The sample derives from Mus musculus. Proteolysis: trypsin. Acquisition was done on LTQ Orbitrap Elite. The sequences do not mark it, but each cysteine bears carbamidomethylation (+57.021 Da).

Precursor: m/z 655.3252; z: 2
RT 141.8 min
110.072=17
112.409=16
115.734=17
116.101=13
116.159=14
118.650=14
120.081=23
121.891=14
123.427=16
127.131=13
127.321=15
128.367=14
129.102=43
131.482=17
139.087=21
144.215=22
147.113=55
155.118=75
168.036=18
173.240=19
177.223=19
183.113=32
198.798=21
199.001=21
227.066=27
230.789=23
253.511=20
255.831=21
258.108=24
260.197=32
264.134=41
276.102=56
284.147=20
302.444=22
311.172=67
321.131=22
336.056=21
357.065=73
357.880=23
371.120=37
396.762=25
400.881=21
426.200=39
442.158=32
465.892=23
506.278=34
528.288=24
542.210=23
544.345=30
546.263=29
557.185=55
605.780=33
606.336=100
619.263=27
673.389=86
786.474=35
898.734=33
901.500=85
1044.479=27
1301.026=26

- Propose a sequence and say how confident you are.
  {"S[Phospho]IQDIENVALK": "99%"}

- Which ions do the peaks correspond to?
  129.102 (y1-H2O), 147.113 (y1), 183.113 (b2-H3PO4), 260.197 (y2), 311.172 (b3-H3PO4), 426.200 (b4-H3PO4), 506.278 (y9-H2O 2+), 544.345 (y5), 606.336 (precursor-H3PO4 2+), 673.389 (y6), 786.474 (y7), 901.500 (y8)